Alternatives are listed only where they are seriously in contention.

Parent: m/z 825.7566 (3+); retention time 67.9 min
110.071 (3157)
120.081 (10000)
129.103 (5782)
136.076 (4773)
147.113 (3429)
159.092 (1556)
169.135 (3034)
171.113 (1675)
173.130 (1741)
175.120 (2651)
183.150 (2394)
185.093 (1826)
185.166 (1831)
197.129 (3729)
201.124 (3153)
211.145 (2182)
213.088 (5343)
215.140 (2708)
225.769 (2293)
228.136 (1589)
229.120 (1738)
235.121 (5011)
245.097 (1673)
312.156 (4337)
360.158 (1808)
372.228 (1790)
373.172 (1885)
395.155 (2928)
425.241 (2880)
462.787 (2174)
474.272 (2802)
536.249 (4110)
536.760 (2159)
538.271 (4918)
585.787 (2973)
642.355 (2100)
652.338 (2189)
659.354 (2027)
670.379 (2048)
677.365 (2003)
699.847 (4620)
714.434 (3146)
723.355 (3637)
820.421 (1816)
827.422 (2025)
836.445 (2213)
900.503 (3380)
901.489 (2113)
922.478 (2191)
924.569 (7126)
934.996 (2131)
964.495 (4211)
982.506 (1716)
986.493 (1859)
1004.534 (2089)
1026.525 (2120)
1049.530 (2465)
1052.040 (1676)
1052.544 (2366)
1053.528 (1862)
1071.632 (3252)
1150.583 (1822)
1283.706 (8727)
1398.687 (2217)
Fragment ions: 147.113: y1; 538.271: y4; 723.355: y6; 836.445: y7; 964.495: y9; 934.996: y17++; 1052.040: y19++; 373.172: b4; 585.787: b11++; 1398.687: b13; 699.847: b13++; 820.421: b16++; 129.103: y1-H2O; 474.272: y4-CH4SO; 659.354: y6-CH4SO; 110.071: imm. H; 120.081: imm. F; 1052.544: y19++ isotope
Proposed sequence: SGLDPHTLLDVLDLGAIANPM[Oxidation]FK + a sodium ion in place of a proton (+21.982 Da) (site open) [0.40]; alternatively another sequence or form [0.60]
Neutral mass: 2474.248 Da

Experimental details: Proteins were proteolysed with trypsin. Fragment ions were generated by HCD.